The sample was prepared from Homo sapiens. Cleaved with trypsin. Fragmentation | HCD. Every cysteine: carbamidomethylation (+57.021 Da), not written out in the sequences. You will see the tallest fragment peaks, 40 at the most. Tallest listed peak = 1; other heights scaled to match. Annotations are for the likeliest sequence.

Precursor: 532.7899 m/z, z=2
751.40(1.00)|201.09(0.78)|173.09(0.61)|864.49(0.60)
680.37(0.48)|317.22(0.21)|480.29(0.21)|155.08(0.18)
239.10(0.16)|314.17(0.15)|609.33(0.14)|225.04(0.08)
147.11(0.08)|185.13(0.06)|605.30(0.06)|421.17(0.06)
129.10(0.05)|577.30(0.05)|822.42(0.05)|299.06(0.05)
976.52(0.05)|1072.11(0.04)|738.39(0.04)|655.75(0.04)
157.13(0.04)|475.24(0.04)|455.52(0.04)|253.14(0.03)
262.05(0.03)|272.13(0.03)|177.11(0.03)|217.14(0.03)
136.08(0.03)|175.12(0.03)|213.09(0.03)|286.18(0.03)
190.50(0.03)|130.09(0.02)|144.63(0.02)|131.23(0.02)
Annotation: y1 +K = 147.11, y3 +GI = 317.22, y4 +Y = 480.29, y5 +E = 609.33, y6 +A = 680.37, y7 +A = 751.40, y8 +I = 864.49, b2 +AE = 201.09, b3 +I = 314.17, y1-H2O = 129.10, y1-NH3 = 130.09, a2 = 173.09, a3 = 286.18, internal-IA-CO = 157.13, internal-IA = 185.13, internal-AAE = 272.13, internal-AEYG = 421.17, Y immonium = 136.08
Top hit: AEIAAEYGIK
Estimated confidence: 0.99
Elemental formula: C48H77N11O16; Theoretical neutral mass: 1063.5550 Da; Explained intensity: 80%; Cleavages seen: 7 of 9; Protein: Tigger transposable element-derived protein 4 (TIGD4, Q8IY51); Position in protein: 40-49; Order taken from the database: A1-E2, G8-I9